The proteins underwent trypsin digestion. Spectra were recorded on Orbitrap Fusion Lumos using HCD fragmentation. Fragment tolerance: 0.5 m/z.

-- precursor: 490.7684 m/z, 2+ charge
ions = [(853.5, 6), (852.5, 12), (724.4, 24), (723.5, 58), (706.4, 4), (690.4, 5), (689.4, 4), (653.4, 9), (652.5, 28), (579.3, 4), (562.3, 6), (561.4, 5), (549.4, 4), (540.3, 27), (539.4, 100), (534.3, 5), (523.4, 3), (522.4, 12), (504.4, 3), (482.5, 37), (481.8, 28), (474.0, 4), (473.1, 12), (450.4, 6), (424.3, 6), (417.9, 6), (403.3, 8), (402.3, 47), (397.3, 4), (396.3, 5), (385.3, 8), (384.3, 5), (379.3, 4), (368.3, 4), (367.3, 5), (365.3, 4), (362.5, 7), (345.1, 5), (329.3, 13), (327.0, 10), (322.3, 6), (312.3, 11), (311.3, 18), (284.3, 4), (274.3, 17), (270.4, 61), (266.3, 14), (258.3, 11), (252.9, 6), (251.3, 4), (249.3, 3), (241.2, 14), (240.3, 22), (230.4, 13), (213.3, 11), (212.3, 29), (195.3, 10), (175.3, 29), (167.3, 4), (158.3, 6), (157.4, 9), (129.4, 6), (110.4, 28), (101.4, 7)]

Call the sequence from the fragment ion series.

Precursor at m/z 490.7684 and 2+, hence neutral mass 979.522 Da.

Start at 19.018 (water plus a proton) and follow the y series from the C-terminus:
y1 175.3: +156.3 = R
y2 274.3: +99.0 = V
y3 402.3: +128.0 = K/Q
y4 539.4: +137.1 = H
y5 652.5: +113.1 = L/I
y6 723.5: +71.0 = A
y7 852.5: +129.0 = E
MH+ exceeds the last y ion by 128.0, corresponding to K/Q

With a proton (1.007) as the starting point, the b ladder from the N-terminus reads:
b2 258.3: +257.3 = a gap that may be A + W, or C(+57.02) + P, or E + K/Q, or R + T (this step gives no order)
b3 329.3: +71.0 = A
b5 579.3: +250.0 = a gap that may be H + L/I, or S + Y (this step gives no order)
Remainder from the last b ion to MH+ minus water: 383.2 = an open gap

The matched peptide is QEAIHQVR, calculated mass 979.520 Da. The ladders do not distinguish L from I or K from Q.

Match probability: 0.99
Annotated peaks: 175.3 y1 | 274.3 y2 | 402.3 y3 | 539.4 y4 | 270.4 y4(2+) | 652.5 y5 | 327.0 y5(2+) | 723.5 y6 | 362.5 y6(2+) | 852.5 y7 | 258.3 b2 | 329.3 b3 | 579.3 b5 | 384.3 y3-H2O | 385.3 y3-NH3 | 522.4 y4-NH3 | 706.4 y6-NH3 | 240.3 b2-H2O | 311.3 b3-H2O | 424.3 b4-H2O | 561.4 b5-H2O | 562.3 b5-NH3 | 689.4 b6-H2O | 690.4 b6-NH3 | 481.8 p-H2O(2+) | 403.3 y3 M+1 | 523.4 y4-NH3 M+1 | 540.3 y4 M+1 | 653.4 y5 M+1 | 724.4 y6 M+1 | 853.5 y7 M+1